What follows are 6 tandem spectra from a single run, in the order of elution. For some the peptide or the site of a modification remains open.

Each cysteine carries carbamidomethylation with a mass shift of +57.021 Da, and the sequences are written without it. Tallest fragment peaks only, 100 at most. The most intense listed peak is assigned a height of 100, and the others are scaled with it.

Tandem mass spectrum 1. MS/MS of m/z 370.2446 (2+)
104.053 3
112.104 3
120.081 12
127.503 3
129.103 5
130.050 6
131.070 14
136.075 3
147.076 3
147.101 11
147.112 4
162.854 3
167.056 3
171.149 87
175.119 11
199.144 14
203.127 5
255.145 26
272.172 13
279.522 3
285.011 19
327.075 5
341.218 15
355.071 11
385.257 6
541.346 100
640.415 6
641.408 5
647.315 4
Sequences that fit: {"VVGVIPR": 0.85}
Labelled peaks: 171.149 a2, 175.119 y1, 199.144 b2, 255.145 y2-NH3, 272.172 y2, 385.257 y3, 541.346 y5, 640.415 y6

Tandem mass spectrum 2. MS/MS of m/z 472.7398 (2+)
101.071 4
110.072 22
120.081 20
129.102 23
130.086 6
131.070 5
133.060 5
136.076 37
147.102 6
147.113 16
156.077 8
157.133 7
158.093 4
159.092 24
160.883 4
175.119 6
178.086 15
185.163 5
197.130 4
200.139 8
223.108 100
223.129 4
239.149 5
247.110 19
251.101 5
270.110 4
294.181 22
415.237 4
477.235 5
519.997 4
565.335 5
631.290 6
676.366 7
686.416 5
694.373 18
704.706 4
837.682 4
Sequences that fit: {"SYETGIFK": 0.70}
Labelled peaks: 120.081 imm F, 129.102 y1-H2O, 130.086 y1-NH3, 136.076 imm Y, 147.113 y1, 223.108 a2, 251.101 b2, 294.181 y2, 565.335 y5, 676.366 y6-H2O, 694.373 y6

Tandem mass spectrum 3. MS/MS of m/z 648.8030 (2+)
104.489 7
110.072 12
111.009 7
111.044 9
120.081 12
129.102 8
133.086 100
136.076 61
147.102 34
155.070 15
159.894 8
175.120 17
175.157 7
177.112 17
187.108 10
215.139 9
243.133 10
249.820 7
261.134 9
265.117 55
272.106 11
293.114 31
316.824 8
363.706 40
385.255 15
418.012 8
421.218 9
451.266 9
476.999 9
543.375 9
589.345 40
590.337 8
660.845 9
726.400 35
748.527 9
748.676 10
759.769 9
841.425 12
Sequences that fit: {"YEYDHGFPIR": 0.85}
Labelled peaks: 110.072 imm H, 120.081 imm F, 136.076 imm Y, 175.120 y1, 265.117 a2, 293.114 b2, 363.706 y6++, 385.255 y3, 421.218 y7++, 589.345 y5, 726.400 y6, 841.425 y7

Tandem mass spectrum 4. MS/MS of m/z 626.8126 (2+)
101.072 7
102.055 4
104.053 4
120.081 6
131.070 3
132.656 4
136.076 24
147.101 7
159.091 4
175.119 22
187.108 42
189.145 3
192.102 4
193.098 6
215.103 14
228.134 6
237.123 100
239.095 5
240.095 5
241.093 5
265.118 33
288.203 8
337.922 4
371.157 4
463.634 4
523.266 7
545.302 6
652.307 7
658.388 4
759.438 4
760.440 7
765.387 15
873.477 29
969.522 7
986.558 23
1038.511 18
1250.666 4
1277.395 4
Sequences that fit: {"DVSSVLEQYGR": 0.90}
Labelled peaks: 101.072 imm Q, 102.055 imm E, 136.076 imm Y, 175.119 y1, 187.108 a2, 215.103 b2, 371.157 b4-H2O, 523.266 y4, 652.307 y5, 765.387 y6, 1038.511 y9
Probably co-isolated: TYLNTLQEIR (2+), giving 265.118 b2, 288.203 y2, 545.302 y4, 658.388 y5, 759.438 y6, 873.477 y7, 986.558 y8

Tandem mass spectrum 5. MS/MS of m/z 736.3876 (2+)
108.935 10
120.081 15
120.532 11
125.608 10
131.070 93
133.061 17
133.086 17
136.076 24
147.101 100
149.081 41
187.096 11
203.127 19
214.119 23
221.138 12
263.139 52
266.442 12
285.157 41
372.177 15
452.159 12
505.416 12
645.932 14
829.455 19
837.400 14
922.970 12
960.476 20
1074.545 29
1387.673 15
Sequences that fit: {"VNALNMNAEILNR": 0.90}
Labelled peaks: 214.119 b2, 285.157 b3, 829.455 y7, 1074.545 y9

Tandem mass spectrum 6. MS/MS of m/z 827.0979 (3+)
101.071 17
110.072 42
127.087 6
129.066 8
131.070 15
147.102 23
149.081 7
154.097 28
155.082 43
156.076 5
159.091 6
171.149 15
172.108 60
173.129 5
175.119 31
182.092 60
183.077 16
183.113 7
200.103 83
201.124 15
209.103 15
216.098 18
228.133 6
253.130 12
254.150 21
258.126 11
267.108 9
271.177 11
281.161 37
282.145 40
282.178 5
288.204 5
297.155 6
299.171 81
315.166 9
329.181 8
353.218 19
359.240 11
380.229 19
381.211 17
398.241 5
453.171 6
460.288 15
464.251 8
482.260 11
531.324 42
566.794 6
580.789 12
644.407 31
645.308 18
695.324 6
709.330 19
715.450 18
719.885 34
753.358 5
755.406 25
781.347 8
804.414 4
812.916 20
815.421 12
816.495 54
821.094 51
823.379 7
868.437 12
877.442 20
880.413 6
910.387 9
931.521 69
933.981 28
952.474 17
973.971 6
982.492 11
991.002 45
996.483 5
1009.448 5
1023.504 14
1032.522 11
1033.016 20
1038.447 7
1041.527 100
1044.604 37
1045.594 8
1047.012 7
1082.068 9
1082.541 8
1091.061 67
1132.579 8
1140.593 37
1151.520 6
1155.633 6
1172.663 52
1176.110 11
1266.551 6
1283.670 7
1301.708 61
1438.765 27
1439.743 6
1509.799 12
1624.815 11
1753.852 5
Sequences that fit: {"AADQEQLLTALREQPDPDTVLR": 0.55}
Labelled peaks: 101.071 imm Q, 175.119 y1, 271.177 y2-NH3, 288.204 y2, 719.885 y12++, 755.406 y13++, 815.421 y7, 821.094 precursor-H2O+++, 952.474 b9-H2O, 996.483 b18++, 1023.504 b10-H2O, 1041.527 b10, 1047.012 b19++, 1438.765 y12, 1439.743 b13, 1509.799 y13

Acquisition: The sample analysed here came from Oryza sativa. The sample: material: etiolated seedlings; treatment: ethylene; dose: 10 μL/L; time: 8 h ethylene, 2-day-old seedlings; extract: GFP-Trap immunoprecipitation. Digestion of the proteins employed trypsin. Acquired on Q Exactive.